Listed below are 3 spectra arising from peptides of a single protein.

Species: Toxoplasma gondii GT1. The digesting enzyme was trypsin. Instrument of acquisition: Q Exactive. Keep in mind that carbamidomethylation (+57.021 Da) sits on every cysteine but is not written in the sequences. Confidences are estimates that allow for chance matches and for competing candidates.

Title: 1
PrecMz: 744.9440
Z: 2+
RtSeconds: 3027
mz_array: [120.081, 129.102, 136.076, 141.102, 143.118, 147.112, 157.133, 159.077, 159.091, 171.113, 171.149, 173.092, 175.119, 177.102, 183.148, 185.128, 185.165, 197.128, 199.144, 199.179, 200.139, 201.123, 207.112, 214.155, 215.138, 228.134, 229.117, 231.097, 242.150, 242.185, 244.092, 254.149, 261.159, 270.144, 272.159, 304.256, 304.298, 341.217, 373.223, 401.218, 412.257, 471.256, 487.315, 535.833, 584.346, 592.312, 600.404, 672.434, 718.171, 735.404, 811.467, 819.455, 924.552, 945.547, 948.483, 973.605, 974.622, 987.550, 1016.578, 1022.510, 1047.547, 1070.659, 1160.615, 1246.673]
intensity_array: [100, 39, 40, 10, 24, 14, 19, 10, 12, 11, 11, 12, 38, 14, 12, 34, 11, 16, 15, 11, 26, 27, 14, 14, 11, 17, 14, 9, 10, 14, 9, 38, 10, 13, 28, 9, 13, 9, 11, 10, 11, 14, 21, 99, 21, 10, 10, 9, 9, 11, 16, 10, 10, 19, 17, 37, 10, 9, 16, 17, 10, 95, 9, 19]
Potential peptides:
  LASFPPYLIVQLK (99%)
Annotated peaks: 147.112 is y1+ | 600.404 is y5+ | 973.605 is y8+ | 1070.659 is y9+ | 535.833 is y9++ | 185.128 is b2+ | 272.159 is b3+ | 129.102 is y1-H2O+ | 242.185 is y2-H2O+ | 254.149 is b3-H2O+ | 401.218 is b4-H2O+ | 157.133 is a2+ | 159.077 is AS internal | 200.139 is VQ-CO internal | 214.155 is QL-CO internal | 228.134 is VQ internal | 242.150 is QL internal | 341.217 is IVQ internal | 471.256 is PPYL internal | 584.346 is PPYLI internal | 120.081 is Imm-F | 136.076 is Imm-Y

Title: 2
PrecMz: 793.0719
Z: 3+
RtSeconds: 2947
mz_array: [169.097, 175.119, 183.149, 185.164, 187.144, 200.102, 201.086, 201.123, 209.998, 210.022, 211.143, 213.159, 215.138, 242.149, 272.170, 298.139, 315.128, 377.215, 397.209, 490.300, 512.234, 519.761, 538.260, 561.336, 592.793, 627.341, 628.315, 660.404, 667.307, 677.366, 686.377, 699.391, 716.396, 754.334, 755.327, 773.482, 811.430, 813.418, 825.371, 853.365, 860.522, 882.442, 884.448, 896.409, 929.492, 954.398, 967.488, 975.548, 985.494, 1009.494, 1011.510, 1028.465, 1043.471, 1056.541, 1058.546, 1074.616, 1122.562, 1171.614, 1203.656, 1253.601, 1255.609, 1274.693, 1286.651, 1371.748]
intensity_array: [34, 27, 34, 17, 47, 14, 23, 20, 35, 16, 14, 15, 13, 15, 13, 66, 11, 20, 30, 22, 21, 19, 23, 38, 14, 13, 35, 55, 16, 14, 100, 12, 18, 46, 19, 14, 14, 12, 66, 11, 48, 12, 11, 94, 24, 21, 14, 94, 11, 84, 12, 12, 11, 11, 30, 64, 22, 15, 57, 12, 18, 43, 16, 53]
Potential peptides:
  LVSAQQGEATAQAIIAASEFSER (99%)
Annotated peaks: 175.119 is y1+ | 538.260 is y4+ | 667.307 is y5+ | 754.334 is y6+ | 825.371 is y7+ | 896.409 is y8+ | 1009.494 is y9+ | 1122.562 is y10+ | 213.159 is b2+ | 627.341 is b6+ | 813.418 is b8+ | 884.448 is b9+ | 985.494 is b10+ | 1056.541 is b11+ | 1255.609 is b13+ | 967.488 is b10-H2O+ | 185.164 is a2+ | 315.128 is QGE internal
Another precursor seems to contribute: TLPAEVDSLVALTTR, 2+, precursor 793.44. Ions: 215.138 is b2+ | 377.215 is y3+ | 490.300 is y4+ | 561.336 is y5+ | 660.404 is y6+ | 773.482 is y7+ | 860.522 is y8+ | 975.548 is y9+ | 1074.616 is y10+ | 1203.656 is y11+ | 1274.693 is y12+ | 1371.748 is y13+

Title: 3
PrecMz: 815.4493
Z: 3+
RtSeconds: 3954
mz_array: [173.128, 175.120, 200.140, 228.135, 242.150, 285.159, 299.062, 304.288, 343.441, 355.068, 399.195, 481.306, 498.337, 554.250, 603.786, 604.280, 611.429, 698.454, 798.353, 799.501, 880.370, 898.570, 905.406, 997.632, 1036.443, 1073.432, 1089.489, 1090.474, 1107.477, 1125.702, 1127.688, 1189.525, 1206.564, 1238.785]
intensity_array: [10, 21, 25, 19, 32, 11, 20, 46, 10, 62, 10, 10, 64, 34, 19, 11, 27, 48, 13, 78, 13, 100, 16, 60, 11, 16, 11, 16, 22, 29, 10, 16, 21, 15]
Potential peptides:
  NLGNTCYVNAVLQVVTSLPLIR (99%)
Annotated peaks: 175.120 is y1+ | 498.337 is y4+ | 611.429 is y5+ | 698.454 is y6+ | 799.501 is y7+ | 898.570 is y8+ | 997.632 is y9+ | 1125.702 is y10+ | 1238.785 is y11+ | 228.135 is b2+ | 285.159 is b3+ | 399.195 is b4+ | 1036.443 is b9+ | 1107.477 is b10+ | 1206.564 is b11+ | 481.306 is y4-NH3+ | 1089.489 is b10-H2O+ | 1090.474 is b10-NH3+ | 1189.525 is b11-NH3+ | 200.140 is a2+ | 242.150 is LQ internal

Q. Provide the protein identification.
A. ubiquitinyl hydrolase 1 (TGGT1_213870, S7UPJ5).

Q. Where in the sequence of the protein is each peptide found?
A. NLGNTCYVNAVLQVVTSLPLIR (453-474), LVSAQQGEATAQAIIAASEFSER (616-638), LASFPPYLIVQLK (793-805).

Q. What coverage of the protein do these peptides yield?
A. 5%, that is 58 of 1071 residues.